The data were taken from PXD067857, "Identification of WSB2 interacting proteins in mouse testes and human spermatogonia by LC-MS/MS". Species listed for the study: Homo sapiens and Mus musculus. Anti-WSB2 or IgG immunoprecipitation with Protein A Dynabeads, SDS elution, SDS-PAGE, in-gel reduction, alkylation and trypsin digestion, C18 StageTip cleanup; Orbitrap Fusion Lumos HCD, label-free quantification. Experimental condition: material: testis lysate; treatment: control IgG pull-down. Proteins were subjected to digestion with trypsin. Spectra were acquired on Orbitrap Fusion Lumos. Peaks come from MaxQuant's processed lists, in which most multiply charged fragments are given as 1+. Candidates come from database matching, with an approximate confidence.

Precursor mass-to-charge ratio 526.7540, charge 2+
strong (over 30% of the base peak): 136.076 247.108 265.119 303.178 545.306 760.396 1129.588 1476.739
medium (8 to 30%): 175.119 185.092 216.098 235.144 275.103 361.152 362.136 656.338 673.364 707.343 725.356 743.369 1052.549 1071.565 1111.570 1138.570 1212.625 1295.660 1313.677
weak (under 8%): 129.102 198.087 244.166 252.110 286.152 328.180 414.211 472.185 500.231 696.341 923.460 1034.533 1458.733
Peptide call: EYSQLEQR
How sure: 0.99
Modifications: none
Precursor mass error: +0.0 ppm
Explained intensity: 57%
Cleavages seen: 6 of 7
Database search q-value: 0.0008
Precursor neutral mass: 1051.493 Da
Matched peaks: 136.076 is imm(Y), 175.119 is y1, 198.087 is internal SQ-H2O, 216.098 is internal SQ, 265.119 is a2, 275.103 is b2-H2O, 286.152 is y2-NH3, 303.178 is y2, 328.180 is y5-H2O++, 362.136 is b3-H2O, 414.211 is y3-H2O, 545.306 is y4, 656.338 is y5-NH3, 673.364 is y5, 743.369 is y6-NH3, 760.396 is y6, 923.460 is y7